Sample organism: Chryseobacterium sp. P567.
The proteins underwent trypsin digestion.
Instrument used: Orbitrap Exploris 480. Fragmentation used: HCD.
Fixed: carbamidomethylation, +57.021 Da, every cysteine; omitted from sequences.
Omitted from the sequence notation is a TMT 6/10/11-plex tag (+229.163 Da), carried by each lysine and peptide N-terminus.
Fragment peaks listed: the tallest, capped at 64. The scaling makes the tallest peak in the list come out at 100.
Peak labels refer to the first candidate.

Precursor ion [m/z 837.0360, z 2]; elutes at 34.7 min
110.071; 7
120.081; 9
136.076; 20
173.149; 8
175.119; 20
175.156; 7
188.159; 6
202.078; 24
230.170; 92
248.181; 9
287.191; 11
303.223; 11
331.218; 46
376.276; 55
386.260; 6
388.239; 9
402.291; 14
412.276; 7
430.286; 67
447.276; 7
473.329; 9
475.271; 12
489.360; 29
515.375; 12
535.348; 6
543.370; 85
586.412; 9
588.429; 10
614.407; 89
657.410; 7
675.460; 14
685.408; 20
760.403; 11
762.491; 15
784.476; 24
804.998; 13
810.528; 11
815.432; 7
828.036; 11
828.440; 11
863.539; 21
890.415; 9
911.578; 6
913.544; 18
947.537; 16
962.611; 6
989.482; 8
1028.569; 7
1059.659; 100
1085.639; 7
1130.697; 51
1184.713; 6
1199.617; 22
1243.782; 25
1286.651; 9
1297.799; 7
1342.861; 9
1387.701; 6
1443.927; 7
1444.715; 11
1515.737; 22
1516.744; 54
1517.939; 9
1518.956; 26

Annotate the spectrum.
mz,ion
376.276,y1 +K
489.360,y2 +L
588.429,y3 +V
675.460,y4 +S
762.491,y5 +S
863.539,y6 +T
962.611,y7 +V
1059.659,y8 +P
1130.697,y9 +A
1243.782,y10 +I
1342.861,y11 +V
331.218,b1 +T
430.286,b2 +V
543.370,b3 +I
614.407,b4 +A
810.528,b6 +PV
911.578,b7 +T
1085.639,b9 +SS
1184.713,b10 +V
1297.799,b11 +L
412.276,b2-H2O
303.223,a1
402.291,a2
515.375,a3
586.412,a4
828.036,precursor-H2O++
230.170,whole tag

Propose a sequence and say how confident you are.
TVIAPVTSSVLK (0.99)